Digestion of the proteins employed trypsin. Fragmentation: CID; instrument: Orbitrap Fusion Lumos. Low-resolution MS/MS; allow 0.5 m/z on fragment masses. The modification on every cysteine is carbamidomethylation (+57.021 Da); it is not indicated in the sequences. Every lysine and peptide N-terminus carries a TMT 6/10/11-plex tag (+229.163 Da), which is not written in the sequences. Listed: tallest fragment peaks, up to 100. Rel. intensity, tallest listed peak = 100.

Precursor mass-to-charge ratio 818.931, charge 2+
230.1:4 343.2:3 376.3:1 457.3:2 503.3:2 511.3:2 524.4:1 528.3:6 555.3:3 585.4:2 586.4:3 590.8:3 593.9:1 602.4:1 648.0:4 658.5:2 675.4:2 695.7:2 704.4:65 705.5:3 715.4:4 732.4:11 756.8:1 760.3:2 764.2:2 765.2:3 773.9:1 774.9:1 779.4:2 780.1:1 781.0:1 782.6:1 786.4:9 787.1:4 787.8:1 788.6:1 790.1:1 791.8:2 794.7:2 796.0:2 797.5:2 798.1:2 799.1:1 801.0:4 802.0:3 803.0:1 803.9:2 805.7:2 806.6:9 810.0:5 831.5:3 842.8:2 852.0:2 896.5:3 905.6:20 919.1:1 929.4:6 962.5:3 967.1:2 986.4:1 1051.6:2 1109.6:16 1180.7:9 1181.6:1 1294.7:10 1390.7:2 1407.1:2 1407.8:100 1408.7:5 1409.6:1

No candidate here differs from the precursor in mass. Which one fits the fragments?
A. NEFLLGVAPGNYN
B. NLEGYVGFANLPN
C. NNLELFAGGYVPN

Answer: B

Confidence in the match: 99%
Identified fragments: y2 230.1, y3 343.2, y5 528.3, y6 675.4, y7 732.4, y8 831.5, y10 1051.6, b3 586.4, b5 806.6, b6 905.6, b7 962.5, b8 1109.6, b9 1180.7, b10 1294.7, b11 1407.8, y7-NH3 715.4, prec-H2O²⁺ 810.0, b9 isotope 1181.6, b11 isotope 1408.7